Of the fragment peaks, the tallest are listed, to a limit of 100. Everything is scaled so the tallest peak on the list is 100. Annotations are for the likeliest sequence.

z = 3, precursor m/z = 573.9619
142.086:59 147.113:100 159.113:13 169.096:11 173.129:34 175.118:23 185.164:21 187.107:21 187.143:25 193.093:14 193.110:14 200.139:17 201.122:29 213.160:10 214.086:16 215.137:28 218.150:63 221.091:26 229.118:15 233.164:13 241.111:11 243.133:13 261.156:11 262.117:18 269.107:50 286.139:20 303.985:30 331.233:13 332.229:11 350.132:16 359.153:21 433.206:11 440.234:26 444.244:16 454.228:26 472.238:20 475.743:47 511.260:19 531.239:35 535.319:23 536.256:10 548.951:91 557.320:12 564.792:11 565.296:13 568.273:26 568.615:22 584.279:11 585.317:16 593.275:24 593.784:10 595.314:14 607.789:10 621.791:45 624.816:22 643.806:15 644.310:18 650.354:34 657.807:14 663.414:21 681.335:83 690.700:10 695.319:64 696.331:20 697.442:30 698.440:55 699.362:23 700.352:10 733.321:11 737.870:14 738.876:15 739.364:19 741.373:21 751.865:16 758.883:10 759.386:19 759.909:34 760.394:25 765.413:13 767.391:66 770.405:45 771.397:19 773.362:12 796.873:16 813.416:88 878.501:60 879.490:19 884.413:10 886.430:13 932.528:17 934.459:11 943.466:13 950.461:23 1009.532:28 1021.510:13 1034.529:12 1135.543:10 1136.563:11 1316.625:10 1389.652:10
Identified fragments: {"y1 +K": 147.113, "y2 +A": 218.150, "y3 +L": 331.233, "y5 +GF": 535.319, "y6 +D": 650.354, "y7 +Y": 813.416, "y8 +H": 950.461, "y8^2": 475.743, "y9 +A": 1021.510, "y9^2": 511.260, "y10 +N": 1135.543, "y10^2": 568.273, "y11^2 +L": 624.816, "y13^2 +DL": 738.876, "y14^2 +G": 767.391, "b3 +K[Carboxymethyl]GD": 359.153, "b4 +L": 472.238, "b5 +L": 585.317, "b6 +N": 699.362, "b7 +A": 770.405, "b8^2 +H": 454.228, "b10^2 +YD": 593.275, "b11^2 +G": 621.791, "b12 +F": 1389.652, "b12^2": 695.319, "b13^2 +L": 751.865, "y2-H2O": 200.139, "y2-NH3": 201.122, "y14-NH3^2": 758.883, "b10-H2O^2": 584.279, "a1": 159.113, "a4": 444.244, "internal-GDL": 286.139, "internal-DGFL": 433.206}
Likeliest peptide: K[Carboxymethyl]GDLLNAHYDGFLAK
ID confidence: 75%
Precursor neutral mass: 1718.864 Da

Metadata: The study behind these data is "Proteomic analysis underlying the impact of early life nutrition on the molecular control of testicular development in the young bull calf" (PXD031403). Sample source (organism): Bos taurus. The sample was digested using trypsin. Fragment spectra were generated by HCD and measured on Q Exactive.